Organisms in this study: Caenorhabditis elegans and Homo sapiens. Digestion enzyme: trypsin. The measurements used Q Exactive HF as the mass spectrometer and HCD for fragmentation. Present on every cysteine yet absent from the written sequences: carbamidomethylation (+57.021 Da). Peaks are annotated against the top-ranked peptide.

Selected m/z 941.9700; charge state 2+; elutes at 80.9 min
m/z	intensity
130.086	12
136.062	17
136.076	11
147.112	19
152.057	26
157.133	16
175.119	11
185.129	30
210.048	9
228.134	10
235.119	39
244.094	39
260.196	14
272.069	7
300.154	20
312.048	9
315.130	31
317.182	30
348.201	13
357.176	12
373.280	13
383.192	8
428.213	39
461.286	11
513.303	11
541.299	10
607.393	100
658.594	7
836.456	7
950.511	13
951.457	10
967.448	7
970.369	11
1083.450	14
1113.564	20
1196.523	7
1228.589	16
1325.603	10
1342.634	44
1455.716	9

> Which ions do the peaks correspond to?
130.086 [y1-NH3], 136.076 [immonium Y], 147.112 [y1], 157.133 [a2], 185.129 [b2], 228.134 [internal IN], 235.119 [internal PH], 244.094 [internal DQ], 260.196 [y2], 300.154 [b3], 315.130 [internal ADQ], 348.201 [internal PHI], 357.176 [internal DQI], 373.280 [y3], 428.213 [b4], 461.286 [internal PHII], 513.303 [a5], 541.299 [b5], 607.393 [y5], 836.456 [y7], 950.511 [y8], 1113.564 [y9], 1228.589 [y10], 1325.603 [y11-NH3], 1342.634 [y11], 1455.716 [y12]

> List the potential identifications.
- IADQINDYNNDPHIIK: 0.99